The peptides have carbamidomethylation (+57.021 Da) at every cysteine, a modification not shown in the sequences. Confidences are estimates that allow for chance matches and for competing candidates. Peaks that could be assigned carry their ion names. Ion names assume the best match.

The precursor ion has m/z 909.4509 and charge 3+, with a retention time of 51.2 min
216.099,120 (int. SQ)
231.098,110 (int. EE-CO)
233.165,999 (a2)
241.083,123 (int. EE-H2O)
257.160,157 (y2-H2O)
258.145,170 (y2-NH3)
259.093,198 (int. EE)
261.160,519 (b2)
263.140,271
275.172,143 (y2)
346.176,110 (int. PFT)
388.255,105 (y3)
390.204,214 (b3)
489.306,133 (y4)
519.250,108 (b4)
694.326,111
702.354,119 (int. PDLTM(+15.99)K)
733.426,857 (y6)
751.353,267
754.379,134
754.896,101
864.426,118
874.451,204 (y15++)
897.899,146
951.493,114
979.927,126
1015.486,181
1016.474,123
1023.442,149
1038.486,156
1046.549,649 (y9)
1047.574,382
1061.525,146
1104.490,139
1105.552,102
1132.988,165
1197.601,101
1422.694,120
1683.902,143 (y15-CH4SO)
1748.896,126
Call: FLEESSQGTPDLTM(+15.99)KPTDPFTIQK
Estimated confidence: 90%
Formula: C120H188N28O42S | Calculated mass: 2725.3157 Da | Species: Galleria mellonella | Order not shown by the fragments: F1-L2, S5-T9, P10-K15, P16-D18, P19-F20, Q23-K24

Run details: The sample is from Galleria mellonella. Sample conditions: material: saliva; time: larva; medium: beeswax. Proteolysis was carried out with trypsin. Recorded on Q Exactive HF.